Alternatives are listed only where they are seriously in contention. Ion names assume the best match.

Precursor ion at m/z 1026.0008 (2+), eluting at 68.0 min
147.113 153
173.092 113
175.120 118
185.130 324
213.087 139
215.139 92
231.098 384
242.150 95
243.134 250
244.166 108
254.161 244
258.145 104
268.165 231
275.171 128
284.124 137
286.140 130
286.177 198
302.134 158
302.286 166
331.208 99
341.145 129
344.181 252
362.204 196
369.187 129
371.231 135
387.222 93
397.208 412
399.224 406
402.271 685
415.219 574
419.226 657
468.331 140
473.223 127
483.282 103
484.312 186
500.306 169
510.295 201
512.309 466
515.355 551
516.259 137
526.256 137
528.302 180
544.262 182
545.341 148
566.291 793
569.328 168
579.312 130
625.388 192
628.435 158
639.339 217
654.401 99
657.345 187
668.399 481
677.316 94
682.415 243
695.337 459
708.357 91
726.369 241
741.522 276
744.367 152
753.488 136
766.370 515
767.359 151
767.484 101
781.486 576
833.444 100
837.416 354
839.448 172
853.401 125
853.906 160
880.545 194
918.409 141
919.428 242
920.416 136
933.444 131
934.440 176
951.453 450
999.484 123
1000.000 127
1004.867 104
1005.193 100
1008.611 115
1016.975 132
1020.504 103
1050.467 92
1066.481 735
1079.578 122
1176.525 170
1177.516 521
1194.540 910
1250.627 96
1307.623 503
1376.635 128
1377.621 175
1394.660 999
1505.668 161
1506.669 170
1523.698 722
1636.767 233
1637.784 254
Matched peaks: {"147.113": "y(1)", "275.171": "y(2)", "362.204": "y(3)", "419.226": "y(4)", "566.291": "y(5)", "695.337": "y(6)", "766.370": "y(7)", "837.416": "y(8)", "951.453": "y(9)", "1066.481": "y(10)", "1194.540": "y(11)", "1307.623": "y(12)", "1394.660": "y(13)", "1523.698": "y(14)", "1636.767": "y(15)", "185.130": "b(2)", "286.177": "b(3)", "415.219": "b(4)", "528.302": "b(5)", "657.345": "b(6)", "258.145": "y(2)-17", "933.444": "y(9)-18", "1176.525": "y(11)-18", "1177.516": "y(11)-17", "1376.635": "y(13)-18", "1377.621": "y(13)-17", "1506.669": "y(14)-17", "268.165": "b(3)-18", "397.208": "b(4)-18", "510.295": "b(5)-18", "639.339": "b(6)-18", "726.369": "b(7)-18", "839.448": "b(8)-18", "387.222": "a(4)", "500.306": "a(5)", "173.092": "int(AT)", "213.087": "int(TE-18)", "215.139": "int(EL-28)", "231.098": "int(TE)", "242.150": "int(LQ)", "243.134": "int(EL)", "284.124": "int(ATE-18)", "302.134": "int(ATE)", "344.181": "int(TEL)", "473.223": "int(TELE)", "1637.784": "y(15)+i"}
Top candidate: LATELESLQDNAAEFGSQK (very high)
Modifications: none
Elemental formula: C87H139N23O34
Calculated monoisotopic mass: 2049.9855 Da
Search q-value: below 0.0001
Source protein: Uncharacterized protein (Esi_0046_0075, D7G1W5)
Residues: 16-34
Neutral mass: 2049.987 Da

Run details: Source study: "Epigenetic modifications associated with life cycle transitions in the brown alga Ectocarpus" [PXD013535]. The sample under study is from Ectocarpus siliculosus. Sample details: strain: Ec32; material: histones from isolated nuclei; extract: acid-extracted histones, SDS-PAGE gel band, protease digest. Proteins were proteolysed with trypsin. The mass spectrometer used was Q Exactive HF-X, with HCD as the fragmentation method.